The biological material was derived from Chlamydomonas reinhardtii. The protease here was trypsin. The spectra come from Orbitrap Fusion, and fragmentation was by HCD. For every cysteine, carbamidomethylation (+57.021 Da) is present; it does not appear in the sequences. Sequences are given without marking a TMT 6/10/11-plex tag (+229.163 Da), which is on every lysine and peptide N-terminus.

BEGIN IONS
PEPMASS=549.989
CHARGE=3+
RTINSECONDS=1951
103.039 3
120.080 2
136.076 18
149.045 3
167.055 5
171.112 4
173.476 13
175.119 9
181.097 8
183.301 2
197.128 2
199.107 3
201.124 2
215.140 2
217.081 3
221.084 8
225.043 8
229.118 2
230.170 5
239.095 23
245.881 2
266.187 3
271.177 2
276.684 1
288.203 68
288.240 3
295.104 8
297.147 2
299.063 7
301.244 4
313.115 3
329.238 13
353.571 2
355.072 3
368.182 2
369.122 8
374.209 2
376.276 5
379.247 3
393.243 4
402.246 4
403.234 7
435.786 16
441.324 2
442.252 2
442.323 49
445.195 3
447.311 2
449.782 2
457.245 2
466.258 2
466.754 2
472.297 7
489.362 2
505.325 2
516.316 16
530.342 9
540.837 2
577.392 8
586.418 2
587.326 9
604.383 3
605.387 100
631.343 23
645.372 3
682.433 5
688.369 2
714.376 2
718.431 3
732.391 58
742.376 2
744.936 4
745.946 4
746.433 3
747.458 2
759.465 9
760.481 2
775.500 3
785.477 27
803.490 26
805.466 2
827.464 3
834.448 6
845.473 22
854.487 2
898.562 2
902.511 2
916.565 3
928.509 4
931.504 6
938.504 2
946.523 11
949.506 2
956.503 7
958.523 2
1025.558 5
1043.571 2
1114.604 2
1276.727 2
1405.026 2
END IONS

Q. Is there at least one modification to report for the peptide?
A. No, nothing to report.

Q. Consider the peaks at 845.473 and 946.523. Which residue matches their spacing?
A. gap=101.050; residue=threonine (T); residue mass=101.048

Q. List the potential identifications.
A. VLYPTLTDIDIR
Match probability: 85%
Could also be: VLYPTLTDLDIR 10%
Leucine and isoleucine cannot be told apart here.

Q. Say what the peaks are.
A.
136.076 imm(Y)
171.112 internal PT-CO
175.119 y1
181.097 internal PT-H2O
197.128 internal TL-H2O
199.107 internal PT
201.124 internal DI-CO
215.140 internal TL
217.081 internal TD
229.118 internal DI
230.170 cleaved tag
271.177 y2-NH3
288.203 y2
301.244 a1
329.238 b1
374.209 internal LYP
403.234 y3
442.323 b2
445.195 internal TDID
516.316 y4
577.392 a3
605.387 b3
631.343 y5
714.376 y6-H2O
732.391 y6
785.477 b5-H2O
803.490 b5
827.464 y7-H2O
845.473 y7
898.562 b6-H2O
916.565 b6
928.509 y8-H2O
946.523 y8
1025.558 y9-H2O
1043.571 y9

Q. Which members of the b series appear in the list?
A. b1, b2, b3, b5 and b6.